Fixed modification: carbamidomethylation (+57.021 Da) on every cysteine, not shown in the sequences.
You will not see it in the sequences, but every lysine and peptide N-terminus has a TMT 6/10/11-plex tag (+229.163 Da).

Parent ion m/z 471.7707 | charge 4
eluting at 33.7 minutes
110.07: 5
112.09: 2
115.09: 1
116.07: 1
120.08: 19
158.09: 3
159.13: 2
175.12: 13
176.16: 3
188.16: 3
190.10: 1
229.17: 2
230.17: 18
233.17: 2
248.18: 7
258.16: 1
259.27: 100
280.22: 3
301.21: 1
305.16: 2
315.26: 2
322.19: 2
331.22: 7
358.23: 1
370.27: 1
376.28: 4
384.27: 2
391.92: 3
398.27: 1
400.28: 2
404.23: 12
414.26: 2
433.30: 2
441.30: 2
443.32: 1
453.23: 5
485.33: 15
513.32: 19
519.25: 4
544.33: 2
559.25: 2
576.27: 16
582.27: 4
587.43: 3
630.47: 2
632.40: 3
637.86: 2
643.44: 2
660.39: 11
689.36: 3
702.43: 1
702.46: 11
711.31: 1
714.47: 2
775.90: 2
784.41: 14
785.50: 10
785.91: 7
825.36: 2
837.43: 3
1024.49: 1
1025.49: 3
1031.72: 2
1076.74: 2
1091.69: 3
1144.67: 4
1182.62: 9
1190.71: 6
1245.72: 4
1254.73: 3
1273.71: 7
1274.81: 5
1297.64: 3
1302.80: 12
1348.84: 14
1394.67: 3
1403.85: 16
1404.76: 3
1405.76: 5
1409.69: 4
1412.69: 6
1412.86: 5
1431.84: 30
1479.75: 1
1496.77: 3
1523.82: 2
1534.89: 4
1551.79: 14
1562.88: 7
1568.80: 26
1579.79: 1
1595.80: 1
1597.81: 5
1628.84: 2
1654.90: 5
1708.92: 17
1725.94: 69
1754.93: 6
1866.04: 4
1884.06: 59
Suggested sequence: KDKNEEMFR [near certain]
Formula: C74[13C]12H141N18[15N]3O23S
Monoisotopic mass: 1883.0544 Da
Intensity explained: 31%
Bonds covered: 8 of 8
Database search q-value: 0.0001
From protein: Leucine dehydrogenase (yqiT, P54531)
Species: Bacillus subtilis
Measured neutral mass: 1883.054 Da
Explained peaks:
112.09,imm. R-NH3
120.08,imm. F
158.09,y1-NH3+
175.12,y1+
230.17,cleaved tag
305.16,y2-NH3+
322.19,y2+
391.92,b4+++
453.23,y3+
582.27,y4+
587.43,b1+
702.46,b2+
711.31,y5+
825.36,y6+
1031.72,a3+
1182.62,y7+
1274.81,a5+
1297.64,y8+
1302.80,b5+
1403.85,a6+
1431.84,b6+
1534.89,a7+
1562.88,b7+
1884.06,parent+

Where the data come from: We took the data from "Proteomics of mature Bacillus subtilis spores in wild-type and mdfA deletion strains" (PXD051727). The sample originates from Bacillus subtilis PY79. Sample details: strain: PY79; material: mature spores; extract: high pH reversed-phase peptide fraction; fraction: 5. Digestion protease: trypsin. Recorded on Orbitrap Fusion.